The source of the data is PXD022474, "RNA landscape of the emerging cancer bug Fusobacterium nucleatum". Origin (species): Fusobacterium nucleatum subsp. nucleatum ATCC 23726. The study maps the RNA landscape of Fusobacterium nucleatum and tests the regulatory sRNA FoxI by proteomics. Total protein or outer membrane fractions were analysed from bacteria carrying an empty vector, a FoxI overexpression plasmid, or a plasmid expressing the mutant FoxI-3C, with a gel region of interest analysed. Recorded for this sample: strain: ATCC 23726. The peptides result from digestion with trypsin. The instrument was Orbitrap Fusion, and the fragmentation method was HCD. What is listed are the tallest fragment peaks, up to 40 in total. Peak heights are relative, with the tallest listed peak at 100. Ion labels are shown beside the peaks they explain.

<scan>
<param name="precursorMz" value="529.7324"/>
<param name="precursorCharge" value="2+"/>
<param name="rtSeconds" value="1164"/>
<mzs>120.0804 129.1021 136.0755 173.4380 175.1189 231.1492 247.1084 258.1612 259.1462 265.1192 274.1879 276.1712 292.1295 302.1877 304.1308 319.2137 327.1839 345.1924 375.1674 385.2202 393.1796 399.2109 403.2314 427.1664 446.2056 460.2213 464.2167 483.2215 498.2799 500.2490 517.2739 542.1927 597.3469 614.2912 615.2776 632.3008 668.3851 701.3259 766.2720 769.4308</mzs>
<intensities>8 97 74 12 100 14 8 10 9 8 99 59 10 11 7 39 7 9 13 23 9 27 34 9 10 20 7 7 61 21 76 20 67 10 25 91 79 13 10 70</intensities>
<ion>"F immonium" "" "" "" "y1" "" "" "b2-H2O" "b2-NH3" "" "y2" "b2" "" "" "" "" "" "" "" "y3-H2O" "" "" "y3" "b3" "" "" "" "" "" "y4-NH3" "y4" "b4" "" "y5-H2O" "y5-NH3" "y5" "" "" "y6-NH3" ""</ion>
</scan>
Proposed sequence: KFC[+47.9847]DNEVR - 90%
Modifications: trioxidation on C3 | Calculated mass: 1057.4499 Da | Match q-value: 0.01 | Source protein: Acyl-CoA dehydrogenase, C-terminal domain protein (acdA, D5REL3) | Precursor neutral mass: 1057.450 Da | Order not fixed by the main ion series: K1-F2